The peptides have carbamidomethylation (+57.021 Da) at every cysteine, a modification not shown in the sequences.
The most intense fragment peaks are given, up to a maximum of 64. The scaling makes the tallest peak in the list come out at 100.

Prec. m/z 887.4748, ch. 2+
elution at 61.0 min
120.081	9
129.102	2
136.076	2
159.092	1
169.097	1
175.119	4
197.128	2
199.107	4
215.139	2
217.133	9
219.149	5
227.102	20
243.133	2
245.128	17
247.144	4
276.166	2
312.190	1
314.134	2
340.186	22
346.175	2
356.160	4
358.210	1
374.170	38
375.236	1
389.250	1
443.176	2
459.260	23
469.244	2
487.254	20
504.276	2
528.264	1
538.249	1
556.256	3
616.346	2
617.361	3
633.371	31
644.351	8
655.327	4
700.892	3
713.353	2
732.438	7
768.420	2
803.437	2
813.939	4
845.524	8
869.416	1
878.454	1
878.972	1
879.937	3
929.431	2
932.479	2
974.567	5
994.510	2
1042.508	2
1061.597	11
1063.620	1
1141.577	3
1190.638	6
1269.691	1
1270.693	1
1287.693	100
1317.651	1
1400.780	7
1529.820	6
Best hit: FPELPESELVPFLTR, 99%
Modified residues: none
Formula: C84H128N18O24
Monoisotopic mass: 1772.9349 Da
Mass error: +0.1 ppm
Explained intensity: 90%
Source protein: Arf-GAP with dual PH domain-containing protein 2 (ADAP2, Q9NPF8)
Taxon: Homo sapiens
Stretches of unproven order: P11-F12
Labelled peaks: 175.119: y(1) +R, 276.166: y(2) +T, 389.250: y(3) +L, 633.371: y(5) +PF, 732.438: y(6) +V, 845.524: y(7) +L, 974.567: y(8) +E, 1061.597: y(9) +S, 1190.638: y(10) +E, 1287.693: y(11) +P, 644.351: y(11)++, 1400.780: y(12) +L, 700.892: y(12)++, 1529.820: y(13) +E, 813.939: y(14)++ +P, 245.128: b(2) +FP, 374.170: b(3) +E, 487.254: b(4) +L, 713.353: b(6) +PE, 929.431: b(8) +SE, 1042.508: b(9) +L, 1141.577: b(10) +V, 616.346: y(5)-NH3, 1269.691: y(11)-H2O, 356.160: b(3)-H2O, 469.244: b(4)-H2O, 217.133: a(2), 346.175: a(3), 459.260: a(4), 197.128: int VP, 199.107: int PE-CO, 215.139: int LT, 227.102: int PE, 243.133: int EL, 314.134: int PES, 340.186: int PEL, 358.210: int PFL, 443.176: int PESE, 655.327: int PESELV, 120.081: imm(F), 1270.693: y(11)-H2O isotope

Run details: The sample was sourced from Homo sapiens. Dissociation method: HCD.